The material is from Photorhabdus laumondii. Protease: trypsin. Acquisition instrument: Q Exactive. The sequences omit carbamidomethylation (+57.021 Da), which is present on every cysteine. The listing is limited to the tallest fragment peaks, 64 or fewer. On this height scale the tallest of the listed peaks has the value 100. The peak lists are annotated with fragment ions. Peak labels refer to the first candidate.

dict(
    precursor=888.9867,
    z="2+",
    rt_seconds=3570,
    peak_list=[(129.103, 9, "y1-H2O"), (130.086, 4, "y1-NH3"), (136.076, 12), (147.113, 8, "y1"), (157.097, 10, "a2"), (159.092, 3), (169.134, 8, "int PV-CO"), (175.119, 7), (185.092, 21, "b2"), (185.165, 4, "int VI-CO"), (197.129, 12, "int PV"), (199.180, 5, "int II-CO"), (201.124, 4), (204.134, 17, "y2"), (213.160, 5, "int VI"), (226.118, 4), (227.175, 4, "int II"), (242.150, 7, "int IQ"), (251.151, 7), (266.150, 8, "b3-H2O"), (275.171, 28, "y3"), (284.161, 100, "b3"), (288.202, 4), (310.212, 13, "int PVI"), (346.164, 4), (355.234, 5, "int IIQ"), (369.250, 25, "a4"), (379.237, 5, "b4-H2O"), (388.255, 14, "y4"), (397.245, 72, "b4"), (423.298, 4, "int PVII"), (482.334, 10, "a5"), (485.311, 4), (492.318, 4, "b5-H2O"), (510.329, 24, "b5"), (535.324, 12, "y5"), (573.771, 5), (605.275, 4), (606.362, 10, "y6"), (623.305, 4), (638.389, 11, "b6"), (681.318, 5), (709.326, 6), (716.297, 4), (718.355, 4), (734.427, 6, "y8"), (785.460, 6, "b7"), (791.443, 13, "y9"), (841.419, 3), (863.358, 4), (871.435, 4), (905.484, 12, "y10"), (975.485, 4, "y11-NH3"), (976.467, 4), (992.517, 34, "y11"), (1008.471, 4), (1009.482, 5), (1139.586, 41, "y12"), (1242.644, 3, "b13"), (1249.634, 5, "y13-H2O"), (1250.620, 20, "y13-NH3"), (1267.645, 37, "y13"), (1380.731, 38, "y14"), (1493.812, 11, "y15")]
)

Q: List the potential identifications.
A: SPVIIQFSNGGAAFIAGK [very high, 99%]

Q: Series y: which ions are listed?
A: y1, y2, y3, y4, y5, y6, y8, y9, y10, y11, y12, y13, y14 and y15.

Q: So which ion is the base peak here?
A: Peak at m/z 284.161, assigned b3: the first 3 residues (SPV), charge 1+.

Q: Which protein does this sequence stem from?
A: Fructose-bisphosphate aldolase (fbaA, A0A6L9JJG4), residues 55 to 72.

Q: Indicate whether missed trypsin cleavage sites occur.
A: None were missed.